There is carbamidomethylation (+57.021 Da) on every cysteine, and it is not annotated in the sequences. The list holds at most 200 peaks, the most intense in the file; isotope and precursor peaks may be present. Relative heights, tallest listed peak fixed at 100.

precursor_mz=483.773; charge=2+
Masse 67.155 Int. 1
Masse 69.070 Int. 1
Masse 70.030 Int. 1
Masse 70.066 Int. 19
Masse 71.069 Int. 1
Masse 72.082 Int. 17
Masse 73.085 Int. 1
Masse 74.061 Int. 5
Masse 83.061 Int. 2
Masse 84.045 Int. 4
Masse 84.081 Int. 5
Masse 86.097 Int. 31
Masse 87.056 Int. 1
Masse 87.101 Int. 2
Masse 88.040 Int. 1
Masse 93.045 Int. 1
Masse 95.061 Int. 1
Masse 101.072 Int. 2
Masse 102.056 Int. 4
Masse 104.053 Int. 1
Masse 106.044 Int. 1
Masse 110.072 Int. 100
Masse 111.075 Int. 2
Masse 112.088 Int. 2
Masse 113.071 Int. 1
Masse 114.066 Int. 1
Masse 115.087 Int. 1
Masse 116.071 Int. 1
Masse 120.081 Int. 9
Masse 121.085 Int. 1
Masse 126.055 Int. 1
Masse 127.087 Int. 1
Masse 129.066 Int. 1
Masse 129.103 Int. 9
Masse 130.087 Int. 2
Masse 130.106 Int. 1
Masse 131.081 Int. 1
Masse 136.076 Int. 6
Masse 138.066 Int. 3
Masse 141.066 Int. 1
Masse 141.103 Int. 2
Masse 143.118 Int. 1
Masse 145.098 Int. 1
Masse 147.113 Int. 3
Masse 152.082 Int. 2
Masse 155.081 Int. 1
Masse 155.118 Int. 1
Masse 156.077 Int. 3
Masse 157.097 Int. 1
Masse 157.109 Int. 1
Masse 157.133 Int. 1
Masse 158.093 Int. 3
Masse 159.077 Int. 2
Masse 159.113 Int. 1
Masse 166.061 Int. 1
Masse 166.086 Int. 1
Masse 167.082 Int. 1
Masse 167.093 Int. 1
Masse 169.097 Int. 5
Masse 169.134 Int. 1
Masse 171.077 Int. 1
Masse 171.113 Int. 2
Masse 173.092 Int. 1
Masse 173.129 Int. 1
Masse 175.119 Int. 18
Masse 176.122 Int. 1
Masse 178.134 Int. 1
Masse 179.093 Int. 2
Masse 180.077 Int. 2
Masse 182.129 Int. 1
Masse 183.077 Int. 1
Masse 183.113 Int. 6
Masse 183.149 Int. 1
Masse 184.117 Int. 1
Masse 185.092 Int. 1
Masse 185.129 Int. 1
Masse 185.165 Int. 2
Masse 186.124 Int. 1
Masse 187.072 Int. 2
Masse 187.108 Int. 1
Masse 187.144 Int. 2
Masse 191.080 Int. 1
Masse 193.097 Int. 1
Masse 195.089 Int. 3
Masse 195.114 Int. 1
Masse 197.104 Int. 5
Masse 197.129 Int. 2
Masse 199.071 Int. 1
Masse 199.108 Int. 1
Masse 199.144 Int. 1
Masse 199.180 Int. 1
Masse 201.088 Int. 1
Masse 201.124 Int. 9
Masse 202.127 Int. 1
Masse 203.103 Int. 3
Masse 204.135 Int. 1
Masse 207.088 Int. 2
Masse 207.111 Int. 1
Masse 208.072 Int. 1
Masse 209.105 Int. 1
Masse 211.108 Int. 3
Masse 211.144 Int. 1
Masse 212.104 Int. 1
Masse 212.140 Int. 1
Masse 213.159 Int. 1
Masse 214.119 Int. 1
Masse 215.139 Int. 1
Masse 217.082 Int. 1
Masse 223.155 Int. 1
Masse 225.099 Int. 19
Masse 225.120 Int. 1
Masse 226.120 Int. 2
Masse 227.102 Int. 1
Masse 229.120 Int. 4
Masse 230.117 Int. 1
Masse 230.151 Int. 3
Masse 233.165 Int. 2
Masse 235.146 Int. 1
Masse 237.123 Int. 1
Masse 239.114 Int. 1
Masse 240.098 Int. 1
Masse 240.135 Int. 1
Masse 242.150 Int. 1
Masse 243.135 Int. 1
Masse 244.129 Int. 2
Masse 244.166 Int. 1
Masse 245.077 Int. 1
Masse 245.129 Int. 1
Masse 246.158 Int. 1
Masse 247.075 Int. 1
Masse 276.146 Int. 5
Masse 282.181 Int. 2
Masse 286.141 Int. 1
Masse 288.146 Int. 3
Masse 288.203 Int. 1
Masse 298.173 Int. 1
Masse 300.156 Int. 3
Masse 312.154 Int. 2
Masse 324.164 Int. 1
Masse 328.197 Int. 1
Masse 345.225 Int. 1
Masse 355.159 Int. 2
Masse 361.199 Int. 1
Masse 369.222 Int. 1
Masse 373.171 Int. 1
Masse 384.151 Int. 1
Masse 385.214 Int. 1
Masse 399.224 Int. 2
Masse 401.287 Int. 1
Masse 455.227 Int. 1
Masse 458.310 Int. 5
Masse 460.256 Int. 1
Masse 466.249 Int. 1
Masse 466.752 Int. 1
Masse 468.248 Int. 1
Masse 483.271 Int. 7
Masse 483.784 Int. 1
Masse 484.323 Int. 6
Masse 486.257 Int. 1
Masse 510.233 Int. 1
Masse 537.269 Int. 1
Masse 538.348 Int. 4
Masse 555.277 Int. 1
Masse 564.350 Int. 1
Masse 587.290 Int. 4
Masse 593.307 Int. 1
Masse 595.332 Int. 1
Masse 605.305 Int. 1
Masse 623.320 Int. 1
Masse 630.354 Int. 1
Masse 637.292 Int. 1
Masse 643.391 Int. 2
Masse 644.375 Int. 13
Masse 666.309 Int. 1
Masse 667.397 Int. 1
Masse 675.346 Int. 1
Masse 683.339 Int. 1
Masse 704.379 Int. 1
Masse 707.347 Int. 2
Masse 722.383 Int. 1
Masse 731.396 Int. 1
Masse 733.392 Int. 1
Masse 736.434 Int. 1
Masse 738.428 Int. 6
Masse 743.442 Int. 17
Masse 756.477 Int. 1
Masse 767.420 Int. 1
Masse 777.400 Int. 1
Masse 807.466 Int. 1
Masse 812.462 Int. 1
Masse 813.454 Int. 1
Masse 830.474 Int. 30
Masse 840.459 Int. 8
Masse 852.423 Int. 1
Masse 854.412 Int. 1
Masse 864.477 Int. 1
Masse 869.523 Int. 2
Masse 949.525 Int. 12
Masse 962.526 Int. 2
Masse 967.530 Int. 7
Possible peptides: {"DLAEHLIR": 0.99}
Elemental formula: C42H71N13O13
Matched intensity: 34%
Bond coverage: 6 of 7
Protein match: GDP-mannose-dependent alpha-(1-2)-phosphatidylinositol mannosyltransferase (pimA, A0ABY3ZA90)
Location: 23-30
Organism: Streptomyces rimosus
Precursor neutral mass: 965.531 Da
Assignments: 84.045 [E-H2O immonium]; 86.097 [L/I immonium]; 87.101 [L/I immonium 13C]; 88.040 [a1]; 102.056 [E immonium]; 110.072 [H immonium]; 111.075 [H immonium 13C]; 112.088 [R-NH3 immonium]; 157.109 [y1-H2O]; 158.093 [y1-NH3]; 175.119 [y1]; 176.122 [y1 13C]; 201.124 [a2]; 202.127 [a2 13C]; 211.108 [b2-H2O]; 229.120 [b2]; 288.203 [y2]; 300.156 [b3]; 401.287 [y3]; 538.348 [y4]; 667.397 [y5]; 738.428 [y6]

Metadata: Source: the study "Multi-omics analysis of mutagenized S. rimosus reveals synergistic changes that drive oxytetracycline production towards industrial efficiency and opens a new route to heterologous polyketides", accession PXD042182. Species of origin: Streptomyces rimosus subsp. rimosus. Sample details: material: cells. Peptides were produced with trypsin as the protease. Instrument for these spectra: Q Exactive HF. Charge deconvolution was applied to those fragments whose charge was readable.